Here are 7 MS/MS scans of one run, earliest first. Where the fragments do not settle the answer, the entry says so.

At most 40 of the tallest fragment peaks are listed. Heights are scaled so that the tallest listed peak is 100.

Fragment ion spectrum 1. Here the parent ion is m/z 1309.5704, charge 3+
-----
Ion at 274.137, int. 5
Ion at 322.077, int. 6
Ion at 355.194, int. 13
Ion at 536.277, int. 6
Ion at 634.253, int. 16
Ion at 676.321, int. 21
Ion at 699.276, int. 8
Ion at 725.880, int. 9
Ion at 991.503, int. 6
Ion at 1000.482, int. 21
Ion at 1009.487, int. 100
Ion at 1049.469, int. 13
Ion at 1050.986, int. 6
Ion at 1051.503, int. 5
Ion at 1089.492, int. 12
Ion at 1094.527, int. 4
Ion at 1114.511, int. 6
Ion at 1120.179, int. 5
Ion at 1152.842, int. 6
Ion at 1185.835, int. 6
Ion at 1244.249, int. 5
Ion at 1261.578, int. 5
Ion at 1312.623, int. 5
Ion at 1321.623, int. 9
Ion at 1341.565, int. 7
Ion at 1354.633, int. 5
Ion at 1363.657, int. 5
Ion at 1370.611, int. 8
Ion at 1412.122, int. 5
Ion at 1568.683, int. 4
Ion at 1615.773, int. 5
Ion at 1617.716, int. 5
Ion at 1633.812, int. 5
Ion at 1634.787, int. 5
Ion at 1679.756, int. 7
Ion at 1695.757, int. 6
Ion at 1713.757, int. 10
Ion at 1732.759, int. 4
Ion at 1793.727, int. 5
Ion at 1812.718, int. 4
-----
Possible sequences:
1) ATTVPGS[Phospho]PSKT[Phospho]PEEVSTPPEEDRLYLQT[Phospho]PTSSER [25%]
2) ATTVPGS[Phospho]PSKT[Phospho]PEEVST[Phospho]PPEEDRLYLQTPTSSER [25%]
3) ATTVPGS[Phospho]PSKT[Phospho]PEEVS[Phospho]TPPEEDRLYLQTPTSSER [5%]
Fragment assignments, taking the likeliest candidate:
-----
Ion at 274.137, int. 5 b3
Ion at 322.077, int. 6 PGS[Phospho] internal
Ion at 355.194, int. 13 b4-H2O
Ion at 536.277, int. 6 ?
Ion at 634.253, int. 16 b12-NH3++
Ion at 676.321, int. 21 y6
Ion at 699.276, int. 8 ?
Ion at 725.880, int. 9 ?
Ion at 991.503, int. 6 ?
Ion at 1000.482, int. 21 y17-H3PO4++
Ion at 1009.487, int. 100 ?
Ion at 1049.469, int. 13 y17++
Ion at 1050.986, int. 6 ?
Ion at 1051.503, int. 5 ?
Ion at 1089.492, int. 12 b11-H3PO4
Ion at 1094.527, int. 4 y19-H3PO4++
Ion at 1114.511, int. 6 ?
Ion at 1120.179, int. 5 ?
Ion at 1152.842, int. 6 ?
Ion at 1185.835, int. 6 ?
Ion at 1244.249, int. 5 ?
Ion at 1261.578, int. 5 ?
Ion at 1312.623, int. 5 ?
Ion at 1321.623, int. 9 y23-H3PO4++
Ion at 1341.565, int. 7 ?
Ion at 1354.633, int. 5 ?
Ion at 1363.657, int. 5 ?
Ion at 1370.611, int. 8 y23++
Ion at 1412.122, int. 5 y24-H3PO4++
Ion at 1568.683, int. 4 y26++
Ion at 1615.773, int. 5 ?
Ion at 1617.716, int. 5 ?
Ion at 1633.812, int. 5 ?
Ion at 1634.787, int. 5 ?
Ion at 1679.756, int. 7 ?
Ion at 1695.757, int. 6 ?
Ion at 1713.757, int. 10 ?
Ion at 1732.759, int. 4 ?
Ion at 1793.727, int. 5 ?
Ion at 1812.718, int. 4 b17-NH3
-----

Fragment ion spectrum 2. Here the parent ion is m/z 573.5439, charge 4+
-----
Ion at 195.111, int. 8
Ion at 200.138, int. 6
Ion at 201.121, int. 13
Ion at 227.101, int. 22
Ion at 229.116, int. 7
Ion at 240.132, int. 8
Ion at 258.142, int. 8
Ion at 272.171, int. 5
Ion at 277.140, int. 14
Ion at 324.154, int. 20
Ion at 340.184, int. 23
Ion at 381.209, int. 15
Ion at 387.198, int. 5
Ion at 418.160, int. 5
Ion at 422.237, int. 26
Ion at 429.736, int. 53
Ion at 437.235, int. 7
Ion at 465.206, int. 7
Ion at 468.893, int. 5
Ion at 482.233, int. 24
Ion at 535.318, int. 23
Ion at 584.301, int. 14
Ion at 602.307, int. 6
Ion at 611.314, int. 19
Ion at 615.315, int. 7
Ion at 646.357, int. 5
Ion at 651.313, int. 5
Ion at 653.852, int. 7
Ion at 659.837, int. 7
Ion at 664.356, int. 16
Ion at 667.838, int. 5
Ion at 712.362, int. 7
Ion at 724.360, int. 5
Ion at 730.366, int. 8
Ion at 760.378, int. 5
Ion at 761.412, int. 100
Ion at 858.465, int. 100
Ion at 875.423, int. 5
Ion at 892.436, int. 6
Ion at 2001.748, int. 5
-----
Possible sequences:
1) KTDHLS[Phospho]IDKSNIPPEIFQK as its M+1 isotope [65%]
2) KTDHLSIDKS[Phospho]NIPPEIFQK as its M+1 isotope [20%]
Fragment assignments, taking the likeliest candidate:
-----
Ion at 195.111, int. 8 PP internal
Ion at 200.138, int. 6 ?
Ion at 201.121, int. 13 ID-CO internal
Ion at 227.101, int. 22 PE internal
Ion at 229.116, int. 7 ID internal
Ion at 240.132, int. 8 ?
Ion at 258.142, int. 8 y2-NH3
Ion at 272.171, int. 5 ?
Ion at 277.140, int. 14 ?
Ion at 324.154, int. 20 PPE internal
Ion at 340.184, int. 23 PEI internal
Ion at 381.209, int. 15 y6++
Ion at 387.198, int. 5 ?
Ion at 418.160, int. 5 ?
Ion at 422.237, int. 26 y3
Ion at 429.736, int. 53 y7++
Ion at 437.235, int. 7 IPPE internal
Ion at 465.206, int. 7 b4-NH3
Ion at 468.893, int. 5 ?
Ion at 482.233, int. 24 b4
Ion at 535.318, int. 23 y4
Ion at 584.301, int. 14 PPEIF internal
Ion at 602.307, int. 6 ?
Ion at 611.314, int. 19 b11-H3PO4++
Ion at 615.315, int. 7 ?
Ion at 646.357, int. 5 y5-H2O
Ion at 651.313, int. 5 ?
Ion at 653.852, int. 7 ?
Ion at 659.837, int. 7 ?
Ion at 664.356, int. 16 y5
Ion at 667.838, int. 5 ?
Ion at 712.362, int. 7 PPEIFQ internal
Ion at 724.360, int. 5 ?
Ion at 730.366, int. 8 ?
Ion at 760.378, int. 5 ?
Ion at 761.412, int. 100 y6
Ion at 858.465, int. 100 y7
Ion at 875.423, int. 5 ?
Ion at 892.436, int. 6 b8-H3PO4
Ion at 2001.748, int. 5 ?
-----

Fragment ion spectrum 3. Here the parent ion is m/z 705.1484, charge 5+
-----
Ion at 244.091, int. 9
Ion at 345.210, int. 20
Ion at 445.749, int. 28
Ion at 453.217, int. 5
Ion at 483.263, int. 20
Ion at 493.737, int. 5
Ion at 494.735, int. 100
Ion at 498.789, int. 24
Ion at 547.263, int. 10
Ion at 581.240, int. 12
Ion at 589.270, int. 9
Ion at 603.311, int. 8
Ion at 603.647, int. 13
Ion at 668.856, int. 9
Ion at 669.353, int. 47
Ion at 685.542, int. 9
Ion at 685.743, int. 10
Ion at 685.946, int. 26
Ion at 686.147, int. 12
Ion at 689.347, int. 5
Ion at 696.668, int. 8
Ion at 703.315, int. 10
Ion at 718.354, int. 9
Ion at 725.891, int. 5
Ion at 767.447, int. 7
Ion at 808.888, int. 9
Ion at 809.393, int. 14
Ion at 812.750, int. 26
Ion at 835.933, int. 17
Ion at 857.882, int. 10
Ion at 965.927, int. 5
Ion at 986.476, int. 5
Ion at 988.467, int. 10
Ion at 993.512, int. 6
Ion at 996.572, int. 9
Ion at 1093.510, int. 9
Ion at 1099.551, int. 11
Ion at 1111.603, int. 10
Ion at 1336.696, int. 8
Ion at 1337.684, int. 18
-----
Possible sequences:
1) VAS[Phospho]RSPARTPPASLY[Phospho]HGYLPEN[Deamidated]GVLRPEPTK [90%]
Mods: phosphorylation on S3, phosphorylation on Y15 and deamidation on N22
Chemical formula: C150H239N43O51P2
Bond coverage: 9 of 30
Fragment assignments:
-----
Ion at 244.091, int. 9 ?
Ion at 345.210, int. 20 y3
Ion at 445.749, int. 28 ?
Ion at 453.217, int. 5 b8++
Ion at 483.263, int. 20 b5-H3PO4
Ion at 493.737, int. 5 ?
Ion at 494.735, int. 100 b9-H2O++
Ion at 498.789, int. 24 y9++
Ion at 547.263, int. 10 ?
Ion at 581.240, int. 12 b5
Ion at 589.270, int. 9 ?
Ion at 603.311, int. 8 y16+++
Ion at 603.647, int. 13 y16+++ iso1
Ion at 668.856, int. 9 ?
Ion at 669.353, int. 47 y12++
Ion at 685.542, int. 9 prec-H3PO4^5
Ion at 685.743, int. 10 prec-H3PO4^5 iso1
Ion at 685.946, int. 26 prec-H3PO4^5 iso2
Ion at 686.147, int. 12 prec-H3PO4^5 iso3
Ion at 689.347, int. 5 ?
Ion at 696.668, int. 8 ?
Ion at 703.315, int. 10 ?
Ion at 718.354, int. 9 ?
Ion at 725.891, int. 5 y13++
Ion at 767.447, int. 7 ?
Ion at 808.888, int. 9 b15-H3PO4++
Ion at 809.393, int. 14 b15-H3PO4++ iso1
Ion at 812.750, int. 26 ?
Ion at 835.933, int. 17 y15++
Ion at 857.882, int. 10 b15++
Ion at 965.927, int. 5 ?
Ion at 986.476, int. 5 ?
Ion at 988.467, int. 10 b9-H2O
Ion at 993.512, int. 6 ?
Ion at 996.572, int. 9 y9
Ion at 1093.510, int. 9 ?
Ion at 1099.551, int. 11 ?
Ion at 1111.603, int. 10 y10
Ion at 1336.696, int. 8 ?
Ion at 1337.684, int. 18 y12
-----

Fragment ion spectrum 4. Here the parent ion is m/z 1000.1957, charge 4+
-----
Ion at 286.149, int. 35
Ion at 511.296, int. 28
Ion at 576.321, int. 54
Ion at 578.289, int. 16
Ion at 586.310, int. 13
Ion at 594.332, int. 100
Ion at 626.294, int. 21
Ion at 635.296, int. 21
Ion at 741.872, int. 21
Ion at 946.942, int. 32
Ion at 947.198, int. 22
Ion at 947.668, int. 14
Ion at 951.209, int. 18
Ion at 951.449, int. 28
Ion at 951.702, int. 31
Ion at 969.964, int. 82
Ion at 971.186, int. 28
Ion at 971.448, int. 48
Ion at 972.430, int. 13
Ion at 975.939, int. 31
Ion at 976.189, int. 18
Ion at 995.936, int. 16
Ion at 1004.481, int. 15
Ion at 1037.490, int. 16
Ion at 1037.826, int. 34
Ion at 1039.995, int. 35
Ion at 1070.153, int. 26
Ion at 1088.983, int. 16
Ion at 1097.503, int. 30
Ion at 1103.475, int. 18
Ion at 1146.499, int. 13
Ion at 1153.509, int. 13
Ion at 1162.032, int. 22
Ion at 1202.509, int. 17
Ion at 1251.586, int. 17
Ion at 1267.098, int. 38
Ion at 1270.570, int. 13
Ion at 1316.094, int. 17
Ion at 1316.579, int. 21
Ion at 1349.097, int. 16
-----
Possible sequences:
1) ERPKT[Phospho]PPSNLS[Phospho]PIEDAS[Phospho]PTEELRQAAEMEELHR [70%]
2) ERPKTPPS[Phospho]NLS[Phospho]PIEDAS[Phospho]PTEELRQAAEMEELHR [10%]
3) ERPKT[Phospho]PPS[Phospho]NLSPIEDAS[Phospho]PTEELRQAAEMEELHR [10%]
Fragment assignments, taking the likeliest candidate:
-----
Ion at 286.149, int. 35 b2
Ion at 511.296, int. 28 b4
Ion at 576.321, int. 54 ?
Ion at 578.289, int. 16 ?
Ion at 586.310, int. 13 ?
Ion at 594.332, int. 100 b5-H3PO4
Ion at 626.294, int. 21 ?
Ion at 635.296, int. 21 b11-H3PO4++
Ion at 741.872, int. 21 y12++
Ion at 946.942, int. 32 ?
Ion at 947.198, int. 22 ?
Ion at 947.668, int. 14 ?
Ion at 951.209, int. 18 ?
Ion at 951.449, int. 28 ?
Ion at 951.702, int. 31 ?
Ion at 969.964, int. 82 y16++
Ion at 971.186, int. 28 ?
Ion at 971.448, int. 48 ?
Ion at 972.430, int. 13 ?
Ion at 975.939, int. 31 ?
Ion at 976.189, int. 18 ?
Ion at 995.936, int. 16 prec-NH3++++
Ion at 1004.481, int. 15 y17-H3PO4++
Ion at 1037.490, int. 16 ?
Ion at 1037.826, int. 34 ?
Ion at 1039.995, int. 35 y18-H3PO4++
Ion at 1070.153, int. 26 ?
Ion at 1088.983, int. 16 y18++
Ion at 1097.503, int. 30 y19-H3PO4++
Ion at 1103.475, int. 18 ?
Ion at 1146.499, int. 13 y19++
Ion at 1153.509, int. 13 ?
Ion at 1162.032, int. 22 y20-H3PO4++
Ion at 1202.509, int. 17 y20-NH3++
Ion at 1251.586, int. 17 ?
Ion at 1267.098, int. 38 y22-H3PO4++
Ion at 1270.570, int. 13 ?
Ion at 1316.094, int. 17 y22++
Ion at 1316.579, int. 21 ?
Ion at 1349.097, int. 16 ?
-----

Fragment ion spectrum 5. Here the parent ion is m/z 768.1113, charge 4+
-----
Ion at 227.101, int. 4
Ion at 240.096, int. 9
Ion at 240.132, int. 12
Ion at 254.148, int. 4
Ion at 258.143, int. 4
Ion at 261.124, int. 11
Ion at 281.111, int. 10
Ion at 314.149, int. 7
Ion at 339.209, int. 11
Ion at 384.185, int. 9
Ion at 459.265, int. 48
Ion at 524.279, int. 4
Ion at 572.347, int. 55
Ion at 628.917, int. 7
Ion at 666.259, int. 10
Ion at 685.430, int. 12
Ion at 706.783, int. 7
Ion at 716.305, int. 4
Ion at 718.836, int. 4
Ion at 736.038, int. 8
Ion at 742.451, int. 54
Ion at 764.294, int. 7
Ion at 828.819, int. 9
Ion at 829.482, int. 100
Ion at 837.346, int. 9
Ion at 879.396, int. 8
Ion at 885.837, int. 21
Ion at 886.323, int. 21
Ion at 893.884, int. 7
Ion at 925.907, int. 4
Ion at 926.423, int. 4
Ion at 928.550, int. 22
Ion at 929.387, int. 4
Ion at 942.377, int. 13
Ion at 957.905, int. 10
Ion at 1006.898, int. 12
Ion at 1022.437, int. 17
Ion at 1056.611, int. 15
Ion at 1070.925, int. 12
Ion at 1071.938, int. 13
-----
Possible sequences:
1) RVT[Phospho]NDARENEM[Oxidation]DENLEQVSGIIGNLR as its M+1 isotope [99%]
Mods: phosphorylation on T3 and oxidation on M11
Chemical formula: C120H203N40O50PS
Bond coverage: 14 of 25
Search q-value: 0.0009
Fragment assignments:
-----
Ion at 227.101, int. 4 ?
Ion at 240.096, int. 9 ?
Ion at 240.132, int. 12 SGI-H2O internal
Ion at 254.148, int. 4 ?
Ion at 258.143, int. 4 SGI internal
Ion at 261.124, int. 11 ?
Ion at 281.111, int. 10 ?
Ion at 314.149, int. 7 ?
Ion at 339.209, int. 11 b3-H3PO4
Ion at 384.185, int. 9 ?
Ion at 459.265, int. 48 y4
Ion at 524.279, int. 4 ?
Ion at 572.347, int. 55 y5
Ion at 628.917, int. 7 ?
Ion at 666.259, int. 10 b5
Ion at 685.430, int. 12 y6
Ion at 706.783, int. 7 b11++
Ion at 716.305, int. 4 ?
Ion at 718.836, int. 4 ?
Ion at 736.038, int. 8 ?
Ion at 742.451, int. 54 y7
Ion at 764.294, int. 7 b12++
Ion at 828.819, int. 9 b13++
Ion at 829.482, int. 100 y8
Ion at 837.346, int. 9 ?
Ion at 879.396, int. 8 ?
Ion at 885.837, int. 21 b14++
Ion at 886.323, int. 21 ?
Ion at 893.884, int. 7 ?
Ion at 925.907, int. 4 ?
Ion at 926.423, int. 4 ?
Ion at 928.550, int. 22 y9
Ion at 929.387, int. 4 ?
Ion at 942.377, int. 13 b15++
Ion at 957.905, int. 10 b16-H3PO4++
Ion at 1006.898, int. 12 b16++
Ion at 1022.437, int. 17 b8
Ion at 1056.611, int. 15 y10
Ion at 1070.925, int. 12 b17++
Ion at 1071.938, int. 13 ?
-----

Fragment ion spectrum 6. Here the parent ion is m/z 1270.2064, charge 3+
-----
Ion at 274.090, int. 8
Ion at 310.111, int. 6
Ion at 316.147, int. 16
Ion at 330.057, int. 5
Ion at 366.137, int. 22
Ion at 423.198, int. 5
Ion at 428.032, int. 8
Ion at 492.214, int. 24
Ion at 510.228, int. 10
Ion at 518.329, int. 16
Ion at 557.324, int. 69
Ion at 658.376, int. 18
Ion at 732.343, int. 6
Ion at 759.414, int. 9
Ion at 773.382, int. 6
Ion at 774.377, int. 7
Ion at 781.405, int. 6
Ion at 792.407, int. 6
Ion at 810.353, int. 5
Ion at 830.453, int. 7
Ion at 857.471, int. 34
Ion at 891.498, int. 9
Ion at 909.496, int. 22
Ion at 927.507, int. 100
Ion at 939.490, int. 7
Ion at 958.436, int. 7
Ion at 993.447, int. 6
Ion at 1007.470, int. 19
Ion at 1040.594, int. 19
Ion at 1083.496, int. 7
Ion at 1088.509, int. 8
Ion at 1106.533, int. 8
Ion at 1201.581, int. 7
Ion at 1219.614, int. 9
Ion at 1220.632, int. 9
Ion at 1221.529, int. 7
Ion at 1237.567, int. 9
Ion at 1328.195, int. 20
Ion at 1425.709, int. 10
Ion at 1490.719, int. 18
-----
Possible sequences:
1) GHDLSPLASDILTNTS[Phospho]GS[Phospho]M[Oxidation]DEGDDYLPATTPALEK as its M+1 isotope [25%]
2) GHDLSPLASDILTNT[Phospho]SGS[Phospho]M[Oxidation]DEGDDYLPATTPALEK as its M+1 isotope [15%]
3) GHDLSPLASDILTNT[Phospho]S[Phospho]GSM[Oxidation]DEGDDYLPATTPALEK as its M+1 isotope [15%]
4) GHDLSPLASDILT[Phospho]NTS[Phospho]GSM[Oxidation]DEGDDYLPATTPALEK as its M+1 isotope [10%]
Fragment assignments, taking the likeliest candidate:
-----
Ion at 274.090, int. 8 ?
Ion at 310.111, int. 6 b3
Ion at 316.147, int. 16 DLS internal
Ion at 330.057, int. 5 ?
Ion at 366.137, int. 22 ?
Ion at 423.198, int. 5 b4
Ion at 428.032, int. 8 ?
Ion at 492.214, int. 24 b5-H2O
Ion at 510.228, int. 10 b5
Ion at 518.329, int. 16 ?
Ion at 557.324, int. 69 y5
Ion at 658.376, int. 18 y6
Ion at 732.343, int. 6 ?
Ion at 759.414, int. 9 y7
Ion at 773.382, int. 6 b8-H2O
Ion at 774.377, int. 7 ?
Ion at 781.405, int. 6 ?
Ion at 792.407, int. 6 ?
Ion at 810.353, int. 5 ?
Ion at 830.453, int. 7 y8
Ion at 857.471, int. 34 ?
Ion at 891.498, int. 9 ?
Ion at 909.496, int. 22 y9-H2O
Ion at 927.507, int. 100 y9
Ion at 939.490, int. 7 ?
Ion at 958.436, int. 7 ?
Ion at 993.447, int. 6 b10
Ion at 1007.470, int. 19 ?
Ion at 1040.594, int. 19 y10
Ion at 1083.496, int. 7 ?
Ion at 1088.509, int. 8 b11-H2O
Ion at 1106.533, int. 8 b11
Ion at 1201.581, int. 7 ?
Ion at 1219.614, int. 9 b12
Ion at 1220.632, int. 9 ?
Ion at 1221.529, int. 7 ?
Ion at 1237.567, int. 9 ?
Ion at 1328.195, int. 20 ?
Ion at 1425.709, int. 10 ?
Ion at 1490.719, int. 18 y14
-----

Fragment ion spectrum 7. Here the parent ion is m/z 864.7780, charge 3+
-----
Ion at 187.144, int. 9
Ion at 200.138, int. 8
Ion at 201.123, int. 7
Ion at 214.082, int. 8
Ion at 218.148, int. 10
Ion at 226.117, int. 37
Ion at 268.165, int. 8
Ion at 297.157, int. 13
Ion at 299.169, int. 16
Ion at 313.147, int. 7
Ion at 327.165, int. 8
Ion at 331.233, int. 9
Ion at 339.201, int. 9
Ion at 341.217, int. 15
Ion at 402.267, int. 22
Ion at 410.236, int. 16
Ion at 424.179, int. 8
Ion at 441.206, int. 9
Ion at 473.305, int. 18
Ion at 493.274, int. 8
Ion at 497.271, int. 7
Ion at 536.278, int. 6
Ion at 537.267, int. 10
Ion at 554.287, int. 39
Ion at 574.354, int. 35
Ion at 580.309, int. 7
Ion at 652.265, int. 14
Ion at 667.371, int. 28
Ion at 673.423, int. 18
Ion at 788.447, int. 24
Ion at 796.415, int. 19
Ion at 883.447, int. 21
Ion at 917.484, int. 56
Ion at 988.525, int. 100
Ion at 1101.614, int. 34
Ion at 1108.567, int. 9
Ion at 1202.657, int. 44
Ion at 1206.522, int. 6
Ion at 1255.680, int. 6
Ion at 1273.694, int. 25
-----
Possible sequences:
1) SGS[Phospho]INLLESPQLATLAEDVTAALAK [50%]
2) S[Phospho]GSINLLESPQLATLAEDVTAALAK [50%]
Fragment assignments, taking the likeliest candidate:
-----
Ion at 187.144, int. 9 ?
Ion at 200.138, int. 8 y2-H2O
Ion at 201.123, int. 7 y2-NH3
Ion at 214.082, int. 8 b3-H3PO4
Ion at 218.148, int. 10 y2
Ion at 226.117, int. 37 PQ internal
Ion at 268.165, int. 8 ?
Ion at 297.157, int. 13 ?
Ion at 299.169, int. 16 ?
Ion at 313.147, int. 7 SPQ internal
Ion at 327.165, int. 8 b4-H3PO4
Ion at 331.233, int. 9 y3
Ion at 339.201, int. 9 PQL internal
Ion at 341.217, int. 15 INL internal
Ion at 402.267, int. 22 y4
Ion at 410.236, int. 16 PQLA internal
Ion at 424.179, int. 8 ?
Ion at 441.206, int. 9 b5-H3PO4
Ion at 473.305, int. 18 y5
Ion at 493.274, int. 8 ?
Ion at 497.271, int. 7 ?
Ion at 536.278, int. 6 ?
Ion at 537.267, int. 10 ?
Ion at 554.287, int. 39 b6-H3PO4
Ion at 574.354, int. 35 y6
Ion at 580.309, int. 7 ?
Ion at 652.265, int. 14 b6
Ion at 667.371, int. 28 b7-H3PO4
Ion at 673.423, int. 18 y7
Ion at 788.447, int. 24 y8
Ion at 796.415, int. 19 b8-H3PO4
Ion at 883.447, int. 21 b9-H3PO4
Ion at 917.484, int. 56 y9
Ion at 988.525, int. 100 y10
Ion at 1101.614, int. 34 y11
Ion at 1108.567, int. 9 b11-H3PO4
Ion at 1202.657, int. 44 y12
Ion at 1206.522, int. 6 b11
Ion at 1255.680, int. 6 y13-H2O
Ion at 1273.694, int. 25 y13
-----

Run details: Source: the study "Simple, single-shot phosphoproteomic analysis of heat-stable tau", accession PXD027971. Organisms in this study: Macaca mulatta and Rattus norvegicus. Heat-stable (boiled, high salt, beta-mercaptoethanol) brain lysate; DTT or TCEP reduction, iodoacetamide alkylation, trypsin digestion, C18 desalting; total or TiO2-enriched phosphopeptides; nanoAcquity C18 140 min gradient, Q Exactive Plus, top-20 DDA HCD. Sample details: material: dorsolateral prefrontal cortex; time: 25.3 years of age; age group: aged; extract: heat-stable fraction, TiO2 phosphopeptide enrichment. The peptides come from proteins digested with trypsin.